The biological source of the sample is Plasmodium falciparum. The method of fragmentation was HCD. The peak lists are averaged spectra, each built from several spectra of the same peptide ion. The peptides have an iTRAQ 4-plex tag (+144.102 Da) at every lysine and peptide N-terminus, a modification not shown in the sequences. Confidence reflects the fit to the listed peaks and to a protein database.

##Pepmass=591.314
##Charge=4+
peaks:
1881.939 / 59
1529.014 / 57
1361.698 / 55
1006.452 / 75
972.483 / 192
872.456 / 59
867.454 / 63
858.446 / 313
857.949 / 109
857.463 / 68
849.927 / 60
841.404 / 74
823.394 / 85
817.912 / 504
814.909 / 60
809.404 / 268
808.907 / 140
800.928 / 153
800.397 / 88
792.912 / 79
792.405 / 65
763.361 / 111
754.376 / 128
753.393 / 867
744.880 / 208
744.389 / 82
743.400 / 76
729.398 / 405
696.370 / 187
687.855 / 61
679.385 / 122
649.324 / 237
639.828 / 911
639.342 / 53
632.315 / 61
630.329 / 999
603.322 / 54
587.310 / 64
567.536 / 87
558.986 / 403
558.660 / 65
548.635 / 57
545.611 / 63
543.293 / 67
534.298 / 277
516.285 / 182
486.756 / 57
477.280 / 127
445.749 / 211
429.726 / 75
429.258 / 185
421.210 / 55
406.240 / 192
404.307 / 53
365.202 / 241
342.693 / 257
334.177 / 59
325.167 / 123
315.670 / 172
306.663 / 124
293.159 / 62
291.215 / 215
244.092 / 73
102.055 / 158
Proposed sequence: GLNSNVENIKNENNGADK (99%)
Modified residues: only the fixed ones | Chemical formula: C89[13C]9H164N29[15N]3O35 | Theoretical neutral mass: 2361.2250 Da | Share of listed intensity explained: 42% | Cleavages seen: 14 of 17
What each peak is: imm E = 102.06 | int. GAD = 244.09 | y1 = 291.22 | y5-H2O²⁺ = 315.67 | y2 = 406.24 | b3 = 429.26 | y3 = 477.28 | b4 = 516.29 | y4 = 534.30 | b5 = 630.33 | y9²⁺ = 639.34 | b10²⁺ = 679.39 | b6 = 729.40 | b12-NH3²⁺ = 792.41 | b12-NH3²⁺ M+1 = 792.91 | b12²⁺ = 800.93 | y12-NH3²⁺ = 808.91 | y12-NH3²⁺ M+1 = 809.40 | b7-NH3 = 841.40 | b13²⁺ = 857.95 | b7 = 858.45 | b8 = 972.48